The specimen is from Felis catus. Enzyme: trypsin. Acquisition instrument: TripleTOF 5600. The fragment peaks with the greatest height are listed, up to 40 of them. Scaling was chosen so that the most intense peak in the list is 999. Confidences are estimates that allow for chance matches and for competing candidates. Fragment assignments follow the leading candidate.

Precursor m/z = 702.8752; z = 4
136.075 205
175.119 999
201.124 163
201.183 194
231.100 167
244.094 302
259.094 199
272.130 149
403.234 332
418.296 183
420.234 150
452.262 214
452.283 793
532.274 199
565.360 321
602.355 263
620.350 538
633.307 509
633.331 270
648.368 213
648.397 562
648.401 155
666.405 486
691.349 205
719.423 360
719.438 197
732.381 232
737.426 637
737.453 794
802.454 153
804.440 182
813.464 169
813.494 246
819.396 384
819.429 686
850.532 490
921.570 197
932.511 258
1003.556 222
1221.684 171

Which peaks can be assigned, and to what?
ion	m/z
y1	175.119
y3	403.234
y4	532.274
y5	633.331
y6	732.381
y7	819.429
y8	932.511
y9	1003.556
b1	452.283
b2	565.360
b3	666.405
b4	737.453
b5	850.532
b6	921.570
b9	1221.684
y2-H2O	272.130
b3-H2O	648.401
b4-H2O	719.438
internal LS	201.124
internal TE	231.100
internal QD	244.094
internal EE	259.094

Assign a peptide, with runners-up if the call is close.
[iTRAQ8plex]-FLTALAQDGVINEEALSVTELDR [near certain, 99%]

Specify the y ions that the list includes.
y1, y3, y4, y5, y6, y7, y8 and y9.

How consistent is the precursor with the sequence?
From the calculated m/z, 702.8788, an error of -5.1 ppm follows.